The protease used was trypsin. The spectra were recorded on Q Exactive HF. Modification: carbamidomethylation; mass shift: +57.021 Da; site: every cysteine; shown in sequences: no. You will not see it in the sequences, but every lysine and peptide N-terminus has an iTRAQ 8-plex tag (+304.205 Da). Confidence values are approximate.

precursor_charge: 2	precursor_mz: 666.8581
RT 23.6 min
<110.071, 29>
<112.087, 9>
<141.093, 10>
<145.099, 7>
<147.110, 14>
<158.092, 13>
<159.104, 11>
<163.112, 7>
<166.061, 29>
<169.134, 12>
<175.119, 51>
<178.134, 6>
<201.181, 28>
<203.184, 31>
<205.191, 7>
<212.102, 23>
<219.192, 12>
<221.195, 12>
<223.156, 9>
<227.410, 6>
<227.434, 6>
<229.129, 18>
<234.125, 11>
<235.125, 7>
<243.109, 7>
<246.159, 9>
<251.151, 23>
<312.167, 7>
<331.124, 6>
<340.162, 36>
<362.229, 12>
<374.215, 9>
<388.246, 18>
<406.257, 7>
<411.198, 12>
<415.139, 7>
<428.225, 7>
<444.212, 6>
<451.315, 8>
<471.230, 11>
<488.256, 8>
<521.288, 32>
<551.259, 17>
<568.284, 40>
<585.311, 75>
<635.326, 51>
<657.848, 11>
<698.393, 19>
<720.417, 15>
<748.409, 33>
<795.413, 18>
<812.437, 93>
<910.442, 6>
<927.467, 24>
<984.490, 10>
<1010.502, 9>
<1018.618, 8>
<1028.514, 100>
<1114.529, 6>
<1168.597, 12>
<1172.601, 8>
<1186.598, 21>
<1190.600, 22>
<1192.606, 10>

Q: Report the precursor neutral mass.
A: Applying (m/z − 1.00728) × 2 yields 1331.702 Da.

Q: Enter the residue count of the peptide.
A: Peptide length = 9 residues.

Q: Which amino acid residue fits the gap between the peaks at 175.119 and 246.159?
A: Observed difference: 71.040. Matching residue: alanine (A). Residue mass: 71.037.

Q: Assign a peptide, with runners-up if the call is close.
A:
1. TDNLPNQAR - high, 99%

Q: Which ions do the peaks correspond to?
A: 175.119 = y1 | 246.159 = y2 | 374.215 = y3 | 488.256 = y4 | 585.311 = y5 | 698.393 = y6 | 812.437 = y7 | 927.467 = y8 | 406.257 = b1 | 521.288 = b2 | 635.326 = b3 | 748.409 = b4 | 158.092 = y1-NH3 | 229.129 = y2-NH3 | 471.230 = y4-NH3 | 568.284 = y5-NH3 | 795.413 = y7-NH3 | 910.442 = y8-NH3 | 720.417 = a4 | 657.848 = p-H2O++ | 212.102 = int. PN | 243.109 = int. NQ | 340.162 = int. PNQ | 411.198 = int. PNQA | 112.087 = R-NH3 immonium

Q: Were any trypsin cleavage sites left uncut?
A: Count: 0.